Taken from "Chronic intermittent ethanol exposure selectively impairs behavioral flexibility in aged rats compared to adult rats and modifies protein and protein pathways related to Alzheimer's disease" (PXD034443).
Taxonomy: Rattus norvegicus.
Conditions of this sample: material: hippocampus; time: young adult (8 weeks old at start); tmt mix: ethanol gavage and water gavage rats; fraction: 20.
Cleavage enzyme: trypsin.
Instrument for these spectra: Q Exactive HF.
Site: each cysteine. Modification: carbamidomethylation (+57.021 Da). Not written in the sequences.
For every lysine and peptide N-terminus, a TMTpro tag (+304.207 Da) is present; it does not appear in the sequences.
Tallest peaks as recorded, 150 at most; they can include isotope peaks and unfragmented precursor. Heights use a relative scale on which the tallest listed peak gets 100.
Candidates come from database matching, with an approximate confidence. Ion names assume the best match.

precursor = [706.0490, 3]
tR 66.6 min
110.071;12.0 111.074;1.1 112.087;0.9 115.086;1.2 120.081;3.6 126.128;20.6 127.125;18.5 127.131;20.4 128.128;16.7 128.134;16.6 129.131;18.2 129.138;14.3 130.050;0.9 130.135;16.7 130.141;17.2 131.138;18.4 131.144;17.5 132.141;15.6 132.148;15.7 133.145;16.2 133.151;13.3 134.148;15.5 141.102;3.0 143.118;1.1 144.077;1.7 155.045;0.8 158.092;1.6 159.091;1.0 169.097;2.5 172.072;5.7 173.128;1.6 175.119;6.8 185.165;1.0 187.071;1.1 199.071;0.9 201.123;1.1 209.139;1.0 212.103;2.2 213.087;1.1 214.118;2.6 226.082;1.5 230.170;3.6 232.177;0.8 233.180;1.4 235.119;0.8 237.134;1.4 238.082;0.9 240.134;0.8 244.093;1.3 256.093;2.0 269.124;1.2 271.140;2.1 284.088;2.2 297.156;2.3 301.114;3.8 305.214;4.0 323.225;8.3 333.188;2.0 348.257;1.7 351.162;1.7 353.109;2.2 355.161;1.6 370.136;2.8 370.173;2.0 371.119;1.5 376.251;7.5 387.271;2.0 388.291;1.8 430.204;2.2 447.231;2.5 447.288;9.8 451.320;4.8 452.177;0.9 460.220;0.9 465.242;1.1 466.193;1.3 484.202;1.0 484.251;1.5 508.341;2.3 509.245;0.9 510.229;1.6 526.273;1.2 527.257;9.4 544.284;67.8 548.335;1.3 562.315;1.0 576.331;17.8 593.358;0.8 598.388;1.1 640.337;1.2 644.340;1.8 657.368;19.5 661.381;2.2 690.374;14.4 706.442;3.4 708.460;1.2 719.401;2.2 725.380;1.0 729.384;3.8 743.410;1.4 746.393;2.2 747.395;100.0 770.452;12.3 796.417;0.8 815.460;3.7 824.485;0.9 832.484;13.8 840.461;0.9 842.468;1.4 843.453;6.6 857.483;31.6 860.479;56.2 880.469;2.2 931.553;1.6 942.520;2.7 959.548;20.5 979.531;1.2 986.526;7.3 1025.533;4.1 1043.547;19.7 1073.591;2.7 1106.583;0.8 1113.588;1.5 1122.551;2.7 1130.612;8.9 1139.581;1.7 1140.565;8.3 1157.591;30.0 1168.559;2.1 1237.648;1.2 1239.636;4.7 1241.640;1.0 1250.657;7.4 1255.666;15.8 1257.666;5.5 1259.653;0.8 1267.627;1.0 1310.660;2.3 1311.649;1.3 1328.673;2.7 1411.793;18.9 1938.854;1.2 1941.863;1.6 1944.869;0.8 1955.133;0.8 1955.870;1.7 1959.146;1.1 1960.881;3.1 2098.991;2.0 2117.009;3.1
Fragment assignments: 175.119 (y1 +R), 333.188 (y3 +GT), 447.231 (y4 +N), 544.284 (y5 +P), 657.368 (y6 +I), 770.452 (y7 +L), 857.483 (y8 +S), 986.526 (y9 +E), 1043.547 (y10 +G), 1157.591 (y11 +N), 376.251 (b1 +A), 447.288 (b2 +A), 576.331 (b3 +E), 690.374 (b4 +N), 747.395 (b5 +G), 860.479 (b6 +L), 959.548 (b7 +V), 1073.591 (b8 +N), 1130.612 (b9 +G), 1259.653 (b10 +E), 158.092 (y1-NH3), 430.204 (y4-NH3), 526.273 (y5-H2O), 527.257 (y5-NH3), 640.337 (y6-NH3), 840.461 (y8-NH3), 1025.533 (y10-H2O), 1139.581 (y11-H2O), 1140.565 (y11-NH3), 1239.636 (y12-NH3), 729.384 (b5-H2O), 842.468 (b6-H2O), 843.453 (b6-NH3), 942.520 (b7-NH3), 1113.588 (b9-NH3), 1241.640 (b10-H2O), 1328.673 (b11-H2O), 348.257 (a1), 548.335 (a3), 719.401 (a5), 832.484 (a6), 931.553 (a7), 144.077 (internal NG-CO), 172.072 (internal NG), 173.128 (internal SL-CO), 187.071 (internal GE), 201.123 (internal SL), 212.103 (internal PN), 214.118 (internal VN), 226.082 (internal EN-H2O), 244.093 (internal EN), 269.124 (internal PNG), 271.140 (internal VNG), 301.114 (internal ENG), 370.173 (internal PNGT), 112.087 (R-NH3 immonium), 305.214 (whole tag), 126.128 (tag reporter), 127.125 (tag reporter), 127.131 (tag reporter), 128.128 (tag reporter), 128.134 (tag reporter), 129.131 (tag reporter), 129.138 (tag reporter), 130.135 (tag reporter), 130.141 (tag reporter), 131.138 (tag reporter), 131.144 (tag reporter), 132.141 (tag reporter), 132.148 (tag reporter), 133.145 (tag reporter), 133.151 (tag reporter), 134.148 (tag reporter)
Ranking:
1. AAENGLVNGESLIPNGTR [0.99]
Modifications: only the fixed ones
Chemical formula: C83[13C]7H151N25[15N]2O31
Calculated mass: 2115.1245 Da
Matched intensity: 82%
Protein match: Actin-histidine N-methyltransferase (Setd3, G3V6U9)
Position in protein: 547-564
Residues the ladder does not order: G16-T17